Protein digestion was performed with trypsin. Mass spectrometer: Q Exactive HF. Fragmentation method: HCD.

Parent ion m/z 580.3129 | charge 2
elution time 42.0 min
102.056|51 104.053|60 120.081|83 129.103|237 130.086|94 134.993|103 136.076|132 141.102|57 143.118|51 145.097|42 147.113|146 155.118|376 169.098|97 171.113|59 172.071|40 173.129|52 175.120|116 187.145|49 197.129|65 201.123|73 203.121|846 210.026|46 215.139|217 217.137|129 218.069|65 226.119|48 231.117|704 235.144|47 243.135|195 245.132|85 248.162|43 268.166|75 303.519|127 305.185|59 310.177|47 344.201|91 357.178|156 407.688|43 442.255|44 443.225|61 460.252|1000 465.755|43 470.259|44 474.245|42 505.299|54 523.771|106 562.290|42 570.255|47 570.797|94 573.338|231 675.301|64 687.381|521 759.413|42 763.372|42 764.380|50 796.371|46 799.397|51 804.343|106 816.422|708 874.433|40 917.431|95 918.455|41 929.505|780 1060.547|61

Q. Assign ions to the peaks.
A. y1+ (175.12); y4+ (460.25); y5+ (573.34); y6+ (687.38); y7+ (816.42); y8+ (929.51); y9+ (1060.55); b2+ (231.12); b3+ (344.20); y4-NH3+ (443.23); y7-NH3+ (799.40); b5-NH3+ (570.26); a2+ (203.12); int. IE-CO (215.14); int. MI-CO (217.14); int. IE (243.14); int. MI (245.13); int. IEN (357.18); int. IENI (470.26); imm E (102.06); imm M (104.05)

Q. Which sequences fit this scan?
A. {"VMIENIPTSR": 0.99}

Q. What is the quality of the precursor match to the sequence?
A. Computed m/z 580.3106, giving +3.9 ppm error.

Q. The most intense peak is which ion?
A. The identity of the m/z 460.252 peak is y4+: the last 4 residues (PTSR), charge 1+.

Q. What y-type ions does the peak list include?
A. y1, y4, y5, y6, y7, y8 and y9.

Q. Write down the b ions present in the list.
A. b2 and b3.